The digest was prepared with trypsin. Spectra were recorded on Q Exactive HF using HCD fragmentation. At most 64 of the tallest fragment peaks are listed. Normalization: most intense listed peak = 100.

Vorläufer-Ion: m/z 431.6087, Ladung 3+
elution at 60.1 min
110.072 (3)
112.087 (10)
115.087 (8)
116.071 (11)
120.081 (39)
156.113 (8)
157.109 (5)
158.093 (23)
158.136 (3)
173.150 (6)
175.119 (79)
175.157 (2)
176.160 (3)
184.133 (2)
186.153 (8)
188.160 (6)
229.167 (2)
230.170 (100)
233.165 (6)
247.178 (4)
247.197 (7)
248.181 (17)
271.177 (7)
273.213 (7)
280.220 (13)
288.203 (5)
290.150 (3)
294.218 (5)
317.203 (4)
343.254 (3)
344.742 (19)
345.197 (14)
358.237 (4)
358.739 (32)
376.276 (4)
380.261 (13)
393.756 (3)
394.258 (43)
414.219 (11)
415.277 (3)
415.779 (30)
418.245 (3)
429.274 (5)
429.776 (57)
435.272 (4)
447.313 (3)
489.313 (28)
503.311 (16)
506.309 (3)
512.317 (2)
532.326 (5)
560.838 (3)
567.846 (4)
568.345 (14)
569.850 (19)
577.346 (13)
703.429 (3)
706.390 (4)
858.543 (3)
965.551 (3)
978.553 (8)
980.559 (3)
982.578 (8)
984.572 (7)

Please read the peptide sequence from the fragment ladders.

Precursor (3+) at m/z 431.6087: neutral mass 1291.804 Da.

y ions read from the C-terminal end; the starting point is water plus a proton (19.018):
y1 175.119: +156.101 = R
y2 288.203: +113.084 = L/I
y3 435.272: +147.069 = F
y4 506.309: +71.037 = A
y5 577.346: +71.037 = A
y6 706.390: +129.044 = E
Gap from the last y ion to MH+: 586.42 = K(+229.16) with the terminal +229.16

The matched sequence, (tmt)-K(tmt)EAAFLR, has a theoretical mass of 1291.802 Da. The ladders do not distinguish L from I.

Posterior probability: 0.99
Fragment annotation:
175.119 → y1
288.203 → y2
435.272 → y3
506.309 → y4
577.346 → y5
706.390 → y6
294.218 → b1 2+
358.739 → b2 2+
394.258 → b3 2+
858.543 → b4
429.776 → b4 2+
503.311 → b5 2+
157.109 → y1-H2O
158.093 → y1-NH3
271.177 → y2-NH3
418.245 → y3-NH3
290.150 → internal AAF
112.087 → imm. R-NH3
120.081 → imm. F
230.170 → cleaved tag